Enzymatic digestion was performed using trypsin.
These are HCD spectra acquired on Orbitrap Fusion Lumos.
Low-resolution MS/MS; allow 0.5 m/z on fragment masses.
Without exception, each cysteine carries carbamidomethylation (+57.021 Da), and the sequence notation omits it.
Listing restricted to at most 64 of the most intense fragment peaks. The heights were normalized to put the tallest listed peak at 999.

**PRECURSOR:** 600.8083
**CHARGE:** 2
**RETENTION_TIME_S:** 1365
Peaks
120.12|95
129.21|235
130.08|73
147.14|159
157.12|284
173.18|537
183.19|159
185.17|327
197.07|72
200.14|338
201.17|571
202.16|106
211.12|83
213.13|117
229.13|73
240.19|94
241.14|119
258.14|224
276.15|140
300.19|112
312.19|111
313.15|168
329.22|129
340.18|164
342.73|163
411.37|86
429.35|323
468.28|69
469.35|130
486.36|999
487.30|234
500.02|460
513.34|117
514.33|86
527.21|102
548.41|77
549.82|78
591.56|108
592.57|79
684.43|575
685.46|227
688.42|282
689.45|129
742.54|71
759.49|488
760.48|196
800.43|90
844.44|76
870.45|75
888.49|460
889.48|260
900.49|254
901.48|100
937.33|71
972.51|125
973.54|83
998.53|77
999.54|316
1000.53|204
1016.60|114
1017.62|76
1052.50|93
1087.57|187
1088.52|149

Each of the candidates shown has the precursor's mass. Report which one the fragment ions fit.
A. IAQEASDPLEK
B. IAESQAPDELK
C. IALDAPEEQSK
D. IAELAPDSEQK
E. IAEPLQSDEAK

A fits best. Tally of matched b and y ions: 11 for A, 5 for B, 4 for C, 4 for D and 5 for E.

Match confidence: secure, 99%
Ions assigned: 129.21 [y1-18]; 147.14 [y1]; 157.12 [a2]; 185.17 [b2]; 276.15 [y2]; 313.15 [b3]; 468.28 [y4-18]; 469.35 [y4-17]; 486.36 [y4]; 487.30 [y4+i]; 513.34 [b5]; 688.42 [y6]; 689.45 [y6+i]; 742.54 [y7-17]; 759.49 [y7]; 760.48 [y7+i]; 870.45 [y8-18]; 888.49 [y8]; 889.48 [y8+i]; 998.53 [y9-18]; 999.54 [y9-17]; 1000.53 [y9-17+i]; 1016.60 [y9]; 1017.62 [y9+i]; 1087.57 [y10]; 1088.52 [y10+i]